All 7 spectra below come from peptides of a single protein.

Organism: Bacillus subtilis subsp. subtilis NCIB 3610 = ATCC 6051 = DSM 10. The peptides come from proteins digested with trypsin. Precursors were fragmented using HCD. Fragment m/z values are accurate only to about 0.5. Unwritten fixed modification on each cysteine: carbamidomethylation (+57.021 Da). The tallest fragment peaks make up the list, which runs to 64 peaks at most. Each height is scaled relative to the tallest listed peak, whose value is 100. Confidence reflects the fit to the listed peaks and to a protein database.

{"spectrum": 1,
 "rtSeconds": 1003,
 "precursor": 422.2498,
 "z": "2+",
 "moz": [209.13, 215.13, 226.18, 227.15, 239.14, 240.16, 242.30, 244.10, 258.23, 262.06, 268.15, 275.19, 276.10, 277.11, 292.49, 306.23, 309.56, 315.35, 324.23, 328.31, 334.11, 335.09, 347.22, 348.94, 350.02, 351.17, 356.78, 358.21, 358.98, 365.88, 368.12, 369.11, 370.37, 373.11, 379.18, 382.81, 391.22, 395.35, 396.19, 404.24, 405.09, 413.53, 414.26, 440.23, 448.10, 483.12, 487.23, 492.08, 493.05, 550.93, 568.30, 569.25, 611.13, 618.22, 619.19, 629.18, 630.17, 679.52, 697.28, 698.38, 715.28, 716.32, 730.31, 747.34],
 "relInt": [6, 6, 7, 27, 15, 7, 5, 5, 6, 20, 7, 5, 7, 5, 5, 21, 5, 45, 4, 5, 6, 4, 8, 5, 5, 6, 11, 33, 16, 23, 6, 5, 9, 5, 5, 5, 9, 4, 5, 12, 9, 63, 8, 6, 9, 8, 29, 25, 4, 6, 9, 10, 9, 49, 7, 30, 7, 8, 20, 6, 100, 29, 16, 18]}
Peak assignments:
b2-NH3+: 209.13
b2+: 226.18
y2+: 276.10
y3+: 347.22
y7++: 358.21
b4-NH3+: 379.18
b4+: 396.19
p-H2O++: 413.53
y4+: 448.10
b6+: 568.30
y6+: 618.22
y6+ iso1: 619.19
b7+: 697.28
y7+: 715.28
y7+ iso1: 716.32
Proposed sequence: KPGLTAEK - secure, 99%

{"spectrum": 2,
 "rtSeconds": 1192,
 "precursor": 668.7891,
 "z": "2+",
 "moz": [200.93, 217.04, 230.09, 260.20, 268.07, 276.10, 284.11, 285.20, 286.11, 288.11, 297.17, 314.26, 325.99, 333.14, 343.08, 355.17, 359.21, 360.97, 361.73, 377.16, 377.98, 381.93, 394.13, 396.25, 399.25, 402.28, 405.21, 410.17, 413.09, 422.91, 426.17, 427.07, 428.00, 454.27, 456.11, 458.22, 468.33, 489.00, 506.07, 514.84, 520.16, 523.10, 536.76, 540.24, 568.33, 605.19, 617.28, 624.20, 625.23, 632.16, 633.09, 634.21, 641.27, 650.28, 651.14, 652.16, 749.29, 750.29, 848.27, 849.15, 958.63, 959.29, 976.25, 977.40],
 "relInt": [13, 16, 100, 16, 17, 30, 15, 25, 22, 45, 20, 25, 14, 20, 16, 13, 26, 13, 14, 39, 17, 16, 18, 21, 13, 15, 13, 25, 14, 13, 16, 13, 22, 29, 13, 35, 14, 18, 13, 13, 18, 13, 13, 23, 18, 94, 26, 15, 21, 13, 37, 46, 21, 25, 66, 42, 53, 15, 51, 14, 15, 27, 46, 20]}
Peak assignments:
b3+: 230.09
y2+: 276.10
a4+: 333.14
b4-H2O+: 343.08
b4+: 360.97
y3+: 377.16
b5+ or y8++: 489.00
y4+: 506.07
y5-NH3+: 617.28
y5+: 634.21
y6+: 749.29
y6+ iso1: 750.29
y7+: 848.27
y7+ iso1: 849.15
y8+: 976.25
y8+ iso1: 977.40
Proposed sequence: DGGMQVDQETEK - secure, 99%

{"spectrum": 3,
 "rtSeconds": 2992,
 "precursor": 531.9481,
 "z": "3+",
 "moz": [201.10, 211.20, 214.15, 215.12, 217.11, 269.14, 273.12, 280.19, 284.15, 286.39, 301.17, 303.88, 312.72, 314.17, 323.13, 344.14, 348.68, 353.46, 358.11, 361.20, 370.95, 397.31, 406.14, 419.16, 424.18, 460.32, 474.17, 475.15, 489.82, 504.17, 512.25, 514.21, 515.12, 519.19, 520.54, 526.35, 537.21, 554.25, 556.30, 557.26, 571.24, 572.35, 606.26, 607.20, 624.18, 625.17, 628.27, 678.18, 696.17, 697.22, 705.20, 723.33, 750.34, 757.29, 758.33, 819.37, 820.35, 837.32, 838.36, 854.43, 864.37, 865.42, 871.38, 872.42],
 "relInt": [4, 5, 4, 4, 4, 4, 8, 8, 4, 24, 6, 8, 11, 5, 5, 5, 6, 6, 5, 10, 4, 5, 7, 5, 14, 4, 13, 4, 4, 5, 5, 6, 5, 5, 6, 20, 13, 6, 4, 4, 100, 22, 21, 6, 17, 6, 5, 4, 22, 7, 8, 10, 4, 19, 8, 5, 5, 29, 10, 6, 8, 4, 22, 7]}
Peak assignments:
y4++: 286.39
b6++: 312.72
b3+: 323.13
y2+: 361.20
b4-H2O+: 406.14
b8++: 419.16
b4+: 424.18
y3+: 474.17
y3+ iso1: 475.15
b9++: 512.25
b5-H2O+: 519.19
b5+: 537.21
y4-NH3+: 554.25
y4+: 571.24
y4+ iso1: 572.35
b6-H2O+: 606.26
b6+: 624.18
b6+ iso1: 625.17
b7+: 723.33
y5+: 757.29
y5+ iso1: 758.33
b8-H2O+: 819.37
b8+: 837.32
b8+ iso1: 838.36
y6+: 871.38
y6+ iso1: 872.42
Proposed sequence: HGQTLSVNWPLWR - secure, 99%

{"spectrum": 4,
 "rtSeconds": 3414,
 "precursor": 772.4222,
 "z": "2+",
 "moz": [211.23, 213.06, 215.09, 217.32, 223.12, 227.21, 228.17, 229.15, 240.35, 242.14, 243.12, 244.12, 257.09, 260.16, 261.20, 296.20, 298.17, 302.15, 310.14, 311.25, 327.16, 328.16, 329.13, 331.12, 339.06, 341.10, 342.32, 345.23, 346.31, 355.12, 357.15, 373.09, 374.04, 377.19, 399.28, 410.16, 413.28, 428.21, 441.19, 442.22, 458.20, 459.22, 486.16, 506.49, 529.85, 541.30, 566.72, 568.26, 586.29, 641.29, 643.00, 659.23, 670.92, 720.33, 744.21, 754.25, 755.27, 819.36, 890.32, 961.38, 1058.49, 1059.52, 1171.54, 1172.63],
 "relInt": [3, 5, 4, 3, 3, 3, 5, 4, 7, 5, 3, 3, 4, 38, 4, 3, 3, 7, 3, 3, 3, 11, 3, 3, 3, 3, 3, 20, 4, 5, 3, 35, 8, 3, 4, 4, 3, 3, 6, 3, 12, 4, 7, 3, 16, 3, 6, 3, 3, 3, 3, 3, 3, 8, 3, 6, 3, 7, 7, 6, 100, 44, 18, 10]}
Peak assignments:
b3-H2O+: 242.14
b3+: 260.16
a4+: 345.23
b4-H2O+: 355.12
b4+: 373.09
b4+ iso1: 374.04
y3+: 377.19
y7++: 410.16
a5+: 458.20
b5+: 486.16
y10++: 529.85
y6+: 720.33
y7+: 819.36
y8+: 890.32
y9+: 961.38
y10+: 1058.49
y10+ iso1: 1059.52
y11+: 1171.54
y11+ iso1: 1172.63
Proposed sequence: GMAILPAAVTLEMAR - secure, 99%

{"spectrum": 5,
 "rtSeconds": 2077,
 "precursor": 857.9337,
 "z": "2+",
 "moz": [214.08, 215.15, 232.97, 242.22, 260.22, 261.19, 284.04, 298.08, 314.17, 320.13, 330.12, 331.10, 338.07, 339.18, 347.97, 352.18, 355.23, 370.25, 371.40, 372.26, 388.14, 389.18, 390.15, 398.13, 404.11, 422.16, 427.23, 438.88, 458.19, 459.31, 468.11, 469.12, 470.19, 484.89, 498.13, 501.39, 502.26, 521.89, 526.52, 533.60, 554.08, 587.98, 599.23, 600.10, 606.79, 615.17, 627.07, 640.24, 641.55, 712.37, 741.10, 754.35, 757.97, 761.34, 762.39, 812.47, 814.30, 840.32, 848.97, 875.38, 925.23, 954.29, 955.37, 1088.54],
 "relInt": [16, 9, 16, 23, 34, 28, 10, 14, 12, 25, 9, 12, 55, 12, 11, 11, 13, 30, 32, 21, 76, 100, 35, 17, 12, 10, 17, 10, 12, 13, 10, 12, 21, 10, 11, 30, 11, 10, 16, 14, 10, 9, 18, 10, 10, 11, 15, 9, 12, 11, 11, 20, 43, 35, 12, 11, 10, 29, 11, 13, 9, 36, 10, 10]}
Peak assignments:
y2+: 260.22
b3-H2O+: 320.13
b3+: 338.07
y3+: 388.14
a4+: 470.19
b4+: 498.13
y4+: 501.39
y4+ iso1: 502.26
b5+: 627.07
b6+: 741.10
y12++: 757.97
y6+: 761.34
y6+ iso1: 762.39
y13++: 814.30
b7+: 840.32
p-H2O++: 848.97
y7+: 875.38
b8+: 954.29
b8+ iso1: 955.37
y9+: 1088.54
Proposed sequence: SLHCENVNPYIQLK - secure, 99%

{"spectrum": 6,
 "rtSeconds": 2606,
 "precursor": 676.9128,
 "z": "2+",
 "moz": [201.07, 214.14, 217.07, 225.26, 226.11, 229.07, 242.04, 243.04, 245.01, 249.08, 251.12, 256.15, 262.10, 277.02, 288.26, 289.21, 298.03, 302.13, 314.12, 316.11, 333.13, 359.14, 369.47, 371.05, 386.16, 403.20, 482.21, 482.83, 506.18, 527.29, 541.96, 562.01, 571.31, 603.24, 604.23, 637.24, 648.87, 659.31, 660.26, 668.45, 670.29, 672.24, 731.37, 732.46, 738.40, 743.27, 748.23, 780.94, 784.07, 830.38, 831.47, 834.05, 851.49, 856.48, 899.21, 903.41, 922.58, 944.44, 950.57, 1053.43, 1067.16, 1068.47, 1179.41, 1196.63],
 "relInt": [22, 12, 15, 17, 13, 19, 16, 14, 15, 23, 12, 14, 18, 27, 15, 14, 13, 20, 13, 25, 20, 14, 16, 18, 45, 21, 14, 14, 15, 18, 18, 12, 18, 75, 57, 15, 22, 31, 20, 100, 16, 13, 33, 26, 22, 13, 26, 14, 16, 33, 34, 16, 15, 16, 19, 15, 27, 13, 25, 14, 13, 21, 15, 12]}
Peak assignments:
a2+: 242.04
y3-NH3+: 386.16
y3+: 403.20
y6+: 672.24
b7+: 738.40
y7+: 743.27
b8+: 851.49
y8+: 856.48
b9+: 950.57
y11+: 1196.63
Proposed sequence: RLVQLAGIVPMR - secure, 99%

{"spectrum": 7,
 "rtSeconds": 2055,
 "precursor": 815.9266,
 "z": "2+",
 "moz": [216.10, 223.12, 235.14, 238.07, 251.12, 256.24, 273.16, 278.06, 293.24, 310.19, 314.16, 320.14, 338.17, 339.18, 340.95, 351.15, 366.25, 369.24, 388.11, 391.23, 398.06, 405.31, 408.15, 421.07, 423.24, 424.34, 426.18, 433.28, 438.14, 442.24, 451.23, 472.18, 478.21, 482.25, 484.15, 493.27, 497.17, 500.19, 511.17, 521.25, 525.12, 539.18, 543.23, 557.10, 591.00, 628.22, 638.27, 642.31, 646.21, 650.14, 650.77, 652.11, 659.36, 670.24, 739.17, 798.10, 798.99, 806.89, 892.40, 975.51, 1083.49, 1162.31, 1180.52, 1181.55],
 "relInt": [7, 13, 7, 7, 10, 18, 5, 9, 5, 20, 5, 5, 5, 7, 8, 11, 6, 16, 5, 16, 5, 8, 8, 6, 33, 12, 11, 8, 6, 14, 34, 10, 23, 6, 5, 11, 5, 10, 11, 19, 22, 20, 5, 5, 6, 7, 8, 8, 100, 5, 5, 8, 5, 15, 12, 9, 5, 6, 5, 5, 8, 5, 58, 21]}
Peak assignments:
y2-NH3+: 293.24
y2+: 310.19
b3+: 314.16
y3-NH3+: 421.07
a4+: 423.24
b4-H2O+: 433.28
y3+: 438.14
b4+: 451.23
y4+: 525.12
y5+: 638.27
y12++: 659.36
y6+: 739.17
p-H2O++: 806.89
b9+: 892.40
b10-H2O+: 975.51
y10+: 1083.49
y11+: 1180.52
y11+ iso1: 1181.55
Proposed sequence: LSLHPSAADTLSQYK - secure, 99%

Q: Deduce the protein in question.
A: Polyketide synthase PksN (pksN, O31782).